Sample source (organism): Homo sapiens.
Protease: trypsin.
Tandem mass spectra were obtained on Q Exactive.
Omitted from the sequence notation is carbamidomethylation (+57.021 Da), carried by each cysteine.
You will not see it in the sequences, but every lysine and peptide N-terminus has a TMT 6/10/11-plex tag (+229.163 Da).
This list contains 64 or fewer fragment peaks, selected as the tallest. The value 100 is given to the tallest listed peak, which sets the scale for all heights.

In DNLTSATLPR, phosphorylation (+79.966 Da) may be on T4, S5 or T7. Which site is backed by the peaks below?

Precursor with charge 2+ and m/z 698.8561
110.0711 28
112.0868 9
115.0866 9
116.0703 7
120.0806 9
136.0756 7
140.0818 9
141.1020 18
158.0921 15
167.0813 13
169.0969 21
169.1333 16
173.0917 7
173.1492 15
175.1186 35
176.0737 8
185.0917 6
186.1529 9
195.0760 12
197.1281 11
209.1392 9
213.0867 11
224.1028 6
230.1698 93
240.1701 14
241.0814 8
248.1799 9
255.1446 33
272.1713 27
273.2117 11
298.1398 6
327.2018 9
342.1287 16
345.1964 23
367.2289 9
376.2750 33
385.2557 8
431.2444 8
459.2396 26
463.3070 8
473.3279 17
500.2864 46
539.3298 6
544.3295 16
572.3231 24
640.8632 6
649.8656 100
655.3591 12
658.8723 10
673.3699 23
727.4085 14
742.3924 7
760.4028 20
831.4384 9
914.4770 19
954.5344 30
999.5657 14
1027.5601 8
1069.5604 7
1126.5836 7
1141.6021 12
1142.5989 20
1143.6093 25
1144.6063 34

The site that agrees with b_5 at 760.4028 and b_6 at 831.4384 is T7 and not S5. Take b_4 at 673.3699, b_5 at 760.4028 and b_6 at 831.4384: this evidence fits T7 and not T4. The modification is located at T7, i.e. DNLTSAT[+79.9663]LPR.

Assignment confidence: 99%
Fragment ions: 112.0868: Imm-R-NH3, 158.0921: y_1-NH3, 175.1186: y_1, 230.1698: intact tag, 255.1446: y_2-NH3, 272.1713: y_2, 345.1964: b_1, 385.2557: y_3, 431.2444: a_2, 459.2396: b_2, 539.3298: y_5-H3PO4, 544.3295: a_3, 572.3231: b_3, 649.8656: precursor-H3PO4(2+), 655.3591: b_4-H2O, 673.3699: b_4, 727.4085: y_7-H3PO4, 742.3924: b_5-H2O, 760.4028: b_5, 831.4384: b_6, 914.4770: b_7-H3PO4, 954.5344: y_9-H3PO4, 1027.5601: b_8-H3PO4